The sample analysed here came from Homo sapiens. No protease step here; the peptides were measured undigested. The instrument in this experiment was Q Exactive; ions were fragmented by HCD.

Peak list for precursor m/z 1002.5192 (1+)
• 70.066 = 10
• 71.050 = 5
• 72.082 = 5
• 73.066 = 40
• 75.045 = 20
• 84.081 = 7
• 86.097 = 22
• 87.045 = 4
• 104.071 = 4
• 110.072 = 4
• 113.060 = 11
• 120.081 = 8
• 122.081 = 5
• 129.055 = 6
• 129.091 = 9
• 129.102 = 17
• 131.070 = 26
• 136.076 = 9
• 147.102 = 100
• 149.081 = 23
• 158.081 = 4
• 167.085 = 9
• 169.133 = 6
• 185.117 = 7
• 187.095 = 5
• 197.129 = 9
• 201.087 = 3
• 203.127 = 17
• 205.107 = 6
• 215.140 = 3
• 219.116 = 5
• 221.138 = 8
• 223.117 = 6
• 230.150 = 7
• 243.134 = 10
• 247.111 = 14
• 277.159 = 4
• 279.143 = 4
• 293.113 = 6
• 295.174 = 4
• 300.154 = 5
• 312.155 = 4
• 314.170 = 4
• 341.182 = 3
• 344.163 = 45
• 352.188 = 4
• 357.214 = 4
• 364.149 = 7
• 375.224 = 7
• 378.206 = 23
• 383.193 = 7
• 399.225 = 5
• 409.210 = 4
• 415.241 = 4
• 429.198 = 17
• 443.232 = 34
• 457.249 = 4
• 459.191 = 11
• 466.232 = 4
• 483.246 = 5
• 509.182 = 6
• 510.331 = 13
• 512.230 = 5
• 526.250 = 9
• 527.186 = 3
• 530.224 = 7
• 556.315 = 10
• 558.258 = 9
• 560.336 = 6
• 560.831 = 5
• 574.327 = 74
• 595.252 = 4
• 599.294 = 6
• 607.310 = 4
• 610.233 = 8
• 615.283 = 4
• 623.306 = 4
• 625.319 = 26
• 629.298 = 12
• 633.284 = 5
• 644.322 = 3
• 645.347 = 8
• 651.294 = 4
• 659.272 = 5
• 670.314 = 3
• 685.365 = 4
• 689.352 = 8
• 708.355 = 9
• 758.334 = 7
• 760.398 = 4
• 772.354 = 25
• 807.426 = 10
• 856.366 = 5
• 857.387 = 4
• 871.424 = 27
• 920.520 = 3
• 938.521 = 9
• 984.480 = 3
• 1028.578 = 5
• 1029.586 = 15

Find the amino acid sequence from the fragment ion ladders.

From precursor m/z 1002.5192 and charge 1+, the neutral mass comes to 1001.512 Da.

Reading from the C-terminal end, the y series starts at water plus a proton (19.018):
y ion 378.206: +359.188 = a gap, left open
y ion 574.327: +196.121 = a gap that fits P + V (order open)
y ion 689.352: +115.025 = D
y ion 760.398: +71.046 = A
The whole peptide (MH+) lies 242.12 above the last y ion, matching a gap that fits E + L/I, or K + N, or N + Q (order open)

Here is the b series, read from the N-terminus and starting from a proton (1.007):
b2 243.134: +242.127 = a gap that fits E + L/I, or K + N (order open)
b3 314.170: +71.036 = A
b4 429.198: +115.028 = D
b5 526.250: +97.052 = P
b6 625.319: +99.069 = V
b7 772.354: +147.035 = M(+15.99)
b8 871.424: +99.070 = V
MH+ less water exceeds the last b ion by 113.08, corresponding to L/I

That gives <242.127>ADPVM(ox)VL; these steps do not settle the rest. Read L as L or I.

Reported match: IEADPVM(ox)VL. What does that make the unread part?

242.127 Da is IE, whose residues add up to 242.127.
Whole peptide: calculated 1001.510 Da, measured 1001.512.

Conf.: 0.99
Ion assignments: 70.066: Imm-P | 72.082: Imm-V | 86.097: Imm-L/I | 215.140: a_2 | 243.134: b_2 | 312.155: internal DPV | 314.170: b_3 | 344.163: internal PVM(ox) | 378.206: y_3 | 383.193: internal ADPV | 429.198: b_4 | 443.232: internal PVM(ox)V | 459.191: internal DPVM(ox) | 510.331: y_5-CH4SO | 526.250: b_5 | 574.327: y_5 | 607.310: b_6-H2O | 625.319: b_6 | 689.352: y_6 | 708.355: b_7-CH4SO | 760.398: y_7 | 772.354: b_7 | 807.426: b_8-CH4SO | 871.424: b_8 | 938.521: parent-CH4SO